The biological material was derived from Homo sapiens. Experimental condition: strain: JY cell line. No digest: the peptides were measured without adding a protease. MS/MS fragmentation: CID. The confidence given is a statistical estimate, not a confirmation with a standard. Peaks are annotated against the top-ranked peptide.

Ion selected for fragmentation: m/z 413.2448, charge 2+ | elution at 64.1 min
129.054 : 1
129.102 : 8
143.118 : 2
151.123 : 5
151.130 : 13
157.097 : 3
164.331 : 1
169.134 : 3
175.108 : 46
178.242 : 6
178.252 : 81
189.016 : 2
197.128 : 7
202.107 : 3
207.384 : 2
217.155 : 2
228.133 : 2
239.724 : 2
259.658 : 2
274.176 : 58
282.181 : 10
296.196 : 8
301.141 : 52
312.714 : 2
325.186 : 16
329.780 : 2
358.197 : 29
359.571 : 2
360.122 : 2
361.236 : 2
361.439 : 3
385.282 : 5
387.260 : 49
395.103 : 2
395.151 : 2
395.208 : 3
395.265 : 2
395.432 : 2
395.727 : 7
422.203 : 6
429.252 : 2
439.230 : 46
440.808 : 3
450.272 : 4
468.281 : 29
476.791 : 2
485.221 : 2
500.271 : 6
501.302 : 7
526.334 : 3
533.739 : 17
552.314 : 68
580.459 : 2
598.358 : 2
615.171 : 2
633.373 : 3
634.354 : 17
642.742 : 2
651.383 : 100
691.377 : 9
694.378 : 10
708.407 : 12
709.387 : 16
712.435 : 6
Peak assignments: y2+ at 175.11, y3+ at 274.18, y4+ at 387.26, y5+ at 501.30, y6+ at 598.36, b3+ at 228.13, b4+ at 325.19, b5+ at 439.23, b6+ at 552.31, b7+ at 651.38, b8+ at 708.41, y2-H2O+ at 157.10, b5-NH3+ at 422.20, b7-H2O+ at 633.37, b7-NH3+ at 634.35, b8-NH3+ at 691.38, a2+ at 143.12
Sequence: GLGPNLVGV
Reliability: 99%
Other candidates: none found
Theoretical neutral mass: 824.4756 Da
Matched intensity: 54%
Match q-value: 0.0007
Precursor neutral mass: 824.475 Da